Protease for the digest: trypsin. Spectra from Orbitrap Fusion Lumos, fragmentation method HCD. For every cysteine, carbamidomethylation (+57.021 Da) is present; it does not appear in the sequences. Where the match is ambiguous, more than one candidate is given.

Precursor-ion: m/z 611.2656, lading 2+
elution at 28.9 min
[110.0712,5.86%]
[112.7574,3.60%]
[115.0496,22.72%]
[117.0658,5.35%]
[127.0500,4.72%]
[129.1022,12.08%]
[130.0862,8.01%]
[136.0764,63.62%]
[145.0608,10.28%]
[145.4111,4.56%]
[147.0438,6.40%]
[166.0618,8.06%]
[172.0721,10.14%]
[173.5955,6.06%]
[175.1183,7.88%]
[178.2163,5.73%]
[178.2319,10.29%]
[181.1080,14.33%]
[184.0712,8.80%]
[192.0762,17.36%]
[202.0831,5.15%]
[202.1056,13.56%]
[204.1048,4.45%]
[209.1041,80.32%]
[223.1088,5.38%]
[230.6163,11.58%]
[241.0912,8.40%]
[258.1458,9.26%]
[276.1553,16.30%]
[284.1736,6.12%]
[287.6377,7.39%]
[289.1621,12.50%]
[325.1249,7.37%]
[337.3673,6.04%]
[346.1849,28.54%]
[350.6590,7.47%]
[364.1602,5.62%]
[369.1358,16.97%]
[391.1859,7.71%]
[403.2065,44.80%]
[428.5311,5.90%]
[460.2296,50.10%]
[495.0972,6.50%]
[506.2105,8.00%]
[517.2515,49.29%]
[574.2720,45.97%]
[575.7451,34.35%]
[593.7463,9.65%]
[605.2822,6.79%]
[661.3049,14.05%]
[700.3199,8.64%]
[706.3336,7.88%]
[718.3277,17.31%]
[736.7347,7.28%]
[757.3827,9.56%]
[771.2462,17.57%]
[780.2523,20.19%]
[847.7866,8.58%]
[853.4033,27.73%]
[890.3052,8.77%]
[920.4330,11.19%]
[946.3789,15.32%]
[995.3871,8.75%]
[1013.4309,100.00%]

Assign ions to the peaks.
276.1553 y2 | 391.1859 y3 | 506.2105 y4 | 605.2822 y5 | 706.3336 y6 | 853.4033 y7 | 1013.4309 y8 | 575.7451 y9^2+ | 209.1041 b2 | 369.1358 b3 | 946.3789 b8 | 129.1022 y1-18 | 130.0862 y1-17 | 258.1458 y2-18 | 181.1080 a2 | 110.0712 Imm-H

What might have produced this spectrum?
AHCFTVDDEK
Posterior probability: 99%
Close rivals: none

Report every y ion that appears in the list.
y2, y3, y4, y5, y6, y7, y8 and y9.

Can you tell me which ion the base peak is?
m/z 1013.4309 is identified as y8, representing the last 8 residues (CFTVDDEK), charge 1+.